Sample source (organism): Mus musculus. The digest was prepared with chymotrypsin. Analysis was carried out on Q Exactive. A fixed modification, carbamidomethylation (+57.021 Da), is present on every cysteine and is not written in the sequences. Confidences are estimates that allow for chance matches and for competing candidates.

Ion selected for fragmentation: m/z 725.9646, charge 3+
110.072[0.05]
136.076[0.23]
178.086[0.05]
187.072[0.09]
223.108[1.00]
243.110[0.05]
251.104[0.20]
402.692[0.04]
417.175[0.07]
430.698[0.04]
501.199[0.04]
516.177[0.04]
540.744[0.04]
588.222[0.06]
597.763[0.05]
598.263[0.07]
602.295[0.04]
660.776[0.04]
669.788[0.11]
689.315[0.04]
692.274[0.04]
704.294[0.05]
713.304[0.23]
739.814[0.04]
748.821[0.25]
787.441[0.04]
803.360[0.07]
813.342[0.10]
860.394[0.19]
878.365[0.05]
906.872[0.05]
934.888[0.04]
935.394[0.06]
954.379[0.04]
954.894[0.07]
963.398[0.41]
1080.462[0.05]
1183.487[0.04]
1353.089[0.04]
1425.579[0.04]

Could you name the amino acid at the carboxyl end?
That is serine (S).

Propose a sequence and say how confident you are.
SYGGGEEASGSGGGYGGGSGKSSHS
Probability: 90%

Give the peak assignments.
223.108 a2 | 963.398 y23++ | 748.821 y18++ | 713.304 y17++ | 136.076 Y immonium | 251.104 b2 | 860.394 y10 | 669.788 y16++ | 813.342 y19++ | 187.072 GE internal | 417.175 y4 | 803.360 y9 | 954.894 y23-NH3++ | 598.263 y14++ isotope | 935.394 y22++ isotope | 704.294 y17-H2O++ | 110.072 H immonium | 1080.462 y12 | 243.110 y2 | 597.763 y14++ | 954.379 y23-H2O++ | 430.698 y10++ | 689.315 y7 | 540.744 y12++ | 1425.579 y17 | 739.814 y18-H2O++ | 934.888 y22++ | 602.295 y6 | 660.776 y16-H2O++